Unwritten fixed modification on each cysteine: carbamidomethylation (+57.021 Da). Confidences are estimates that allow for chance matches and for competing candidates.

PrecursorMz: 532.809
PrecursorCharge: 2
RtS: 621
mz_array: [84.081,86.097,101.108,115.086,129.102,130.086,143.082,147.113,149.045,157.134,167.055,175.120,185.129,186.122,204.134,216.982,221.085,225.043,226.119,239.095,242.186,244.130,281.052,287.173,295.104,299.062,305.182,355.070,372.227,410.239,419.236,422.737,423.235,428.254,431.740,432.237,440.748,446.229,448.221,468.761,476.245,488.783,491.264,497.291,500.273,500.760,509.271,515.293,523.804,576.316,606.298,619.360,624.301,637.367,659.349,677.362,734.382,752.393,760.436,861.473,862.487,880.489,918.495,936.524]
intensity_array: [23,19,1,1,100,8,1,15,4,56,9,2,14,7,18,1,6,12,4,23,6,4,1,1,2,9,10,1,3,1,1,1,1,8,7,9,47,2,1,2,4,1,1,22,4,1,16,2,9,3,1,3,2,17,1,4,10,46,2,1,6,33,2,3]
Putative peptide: ALKDKGFTGK - 99%
Calculated monoisotopic mass: 1063.6026 Da
Share of listed intensity explained: 81%
Backbone bonds with an ion: 8 of 9
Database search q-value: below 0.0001
Protein's organism: Frankia alni
Precursor neutral mass: 1063.603 Da
Residues whose order the peaks leave open: G6-F7
Assignments: 84.08 [immonium K-NH3] | 86.10 [immonium L/I] | 101.11 [immonium K] | 129.10 [y1-H2O] | 130.09 [y1-NH3] | 147.11 [y1] | 157.13 [a2] | 185.13 [b2] | 186.12 [y2-H2O] | 204.13 [y2] | 242.19 [internal-LK] | 244.13 [internal-KD] | 287.17 [y3-H2O] | 305.18 [y3] | 372.23 [internal-KDK] | 410.24 [b4-H2O] | 428.25 [b4] | 431.74 [y8-H2O^2+] | 432.24 [y8-NH3^2+] | 440.75 [y8^2+] | 448.22 [internal-DKGF] | 491.26 [y5-H2O] | 497.29 [y9^2+] | 509.27 [y5] | 523.80 [parent-H2O^2+] | 619.36 [y6-H2O] | 637.37 [y6] | 734.38 [y7-H2O] | 752.39 [y7] | 760.44 [b7] | 880.49 [y8]

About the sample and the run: Biological source: Frankia alni ACN14a. Enzymatic digestion was performed using trypsin. Acquired on Q Exactive.